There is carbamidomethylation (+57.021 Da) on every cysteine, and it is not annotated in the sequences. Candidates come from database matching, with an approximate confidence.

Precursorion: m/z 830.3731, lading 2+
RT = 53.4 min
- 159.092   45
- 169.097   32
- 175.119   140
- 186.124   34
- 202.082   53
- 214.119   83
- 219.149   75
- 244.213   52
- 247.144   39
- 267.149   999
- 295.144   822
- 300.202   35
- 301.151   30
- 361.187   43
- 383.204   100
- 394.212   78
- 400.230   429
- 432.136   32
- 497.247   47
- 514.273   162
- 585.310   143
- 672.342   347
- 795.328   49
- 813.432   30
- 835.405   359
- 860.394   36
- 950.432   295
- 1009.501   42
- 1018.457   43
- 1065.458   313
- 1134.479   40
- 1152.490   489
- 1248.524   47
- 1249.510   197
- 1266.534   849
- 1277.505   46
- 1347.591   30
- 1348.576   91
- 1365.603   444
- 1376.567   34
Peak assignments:
a2 267.15
y11 1266.53
b2 295.14
y10 1152.49
y12 1365.60
y3 400.23
y7 835.41
y6 672.34
y9 1065.46
y8 950.43
y11-NH3 1249.51
y4 514.27
y5 585.31
y1 175.12
y3-NH3 383.20
y12-NH3 1348.58
internal VN 214.12
b3 394.21
internal FV-CO 219.15
internal NS 202.08
y4-NH3 497.25
y11-H2O 1248.52
internal FVN 361.19
y10-H2O 1134.48
internal FV 247.14
internal VN-CO 186.12
internal NSDD 432.14
internal VNS 301.15
y12-H2O 1347.59
Possible identities:
- FFVNSDDYSANPQR (confidence 0.99)
Modified residues: none
Calculated mass: 1658.7325 Da
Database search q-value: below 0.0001
Stretches of unproven order: P12-Q13

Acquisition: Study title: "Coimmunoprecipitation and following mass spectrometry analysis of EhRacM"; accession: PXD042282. The sample originates from Entamoeba histolytica HM-1:IMSS. Conditions of this sample: strain: HM-1:IMSS; material: trophozoites; genotype: empty vector (pEhEx-HA mock); treatment: DSP crosslinking; medium: BIS medium; extract: anti-HA co-immunoprecipitation eluate. The sample was digested using trypsin. Instrument used: Orbitrap Fusion Lumos.